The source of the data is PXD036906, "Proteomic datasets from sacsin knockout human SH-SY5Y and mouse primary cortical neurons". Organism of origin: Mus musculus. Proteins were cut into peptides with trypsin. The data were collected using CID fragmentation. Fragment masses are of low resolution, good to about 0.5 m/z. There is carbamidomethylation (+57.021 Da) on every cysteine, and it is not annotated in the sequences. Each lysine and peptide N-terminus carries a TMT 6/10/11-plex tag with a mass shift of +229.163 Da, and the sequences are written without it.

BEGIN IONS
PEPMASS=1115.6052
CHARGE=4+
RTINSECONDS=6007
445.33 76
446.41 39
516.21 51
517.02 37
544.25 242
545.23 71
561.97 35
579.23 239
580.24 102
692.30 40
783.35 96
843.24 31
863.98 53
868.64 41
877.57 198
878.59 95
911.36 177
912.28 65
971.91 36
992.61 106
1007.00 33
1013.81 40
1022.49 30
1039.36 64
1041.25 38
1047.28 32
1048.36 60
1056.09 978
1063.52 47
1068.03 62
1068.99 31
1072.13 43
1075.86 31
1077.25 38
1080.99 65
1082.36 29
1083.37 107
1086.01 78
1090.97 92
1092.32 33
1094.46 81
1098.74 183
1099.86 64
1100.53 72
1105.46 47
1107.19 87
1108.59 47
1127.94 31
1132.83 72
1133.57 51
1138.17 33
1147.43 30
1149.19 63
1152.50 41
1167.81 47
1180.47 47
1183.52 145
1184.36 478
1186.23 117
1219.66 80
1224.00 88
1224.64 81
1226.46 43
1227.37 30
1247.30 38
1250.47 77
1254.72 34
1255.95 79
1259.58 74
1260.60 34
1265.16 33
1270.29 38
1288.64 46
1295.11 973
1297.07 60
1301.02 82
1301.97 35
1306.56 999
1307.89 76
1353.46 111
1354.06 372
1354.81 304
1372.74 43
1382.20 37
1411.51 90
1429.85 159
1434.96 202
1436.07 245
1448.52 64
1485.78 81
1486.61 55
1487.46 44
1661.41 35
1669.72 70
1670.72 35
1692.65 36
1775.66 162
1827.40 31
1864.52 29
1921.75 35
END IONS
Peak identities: y5 579.23, y12 1259.58, y14 1485.78, y21 2+ 1098.74, y23 2+ 1183.52, y27 2+ 1354.06, b2 445.33, b3 544.25, b6 783.35, b7 911.36, b10 1180.47, b13 2+ 877.57, b18 2+ 1083.37, b21 2+ 1224.64, y10-NH3 1100.53, a3 516.21, b3 13C 545.23, y5 13C 580.24, b7 13C 912.28, y12 13C 1260.60, y14 13C 1486.61
Top candidate: SQVPAAQPATDTKPATAAVPSSPSVRPEAALVNPDSFGIR
Estimated probability: 99%
Elemental formula: C190[13C]8H322N52[15N]2O62
Mass error: +0.1 ppm
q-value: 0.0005
Source protein: Zinc fingers and homeoboxes protein 1 (Zhx1, P70121)
Residues: 429-468
Species: Mus musculus
Observed mass: 4458.392 Da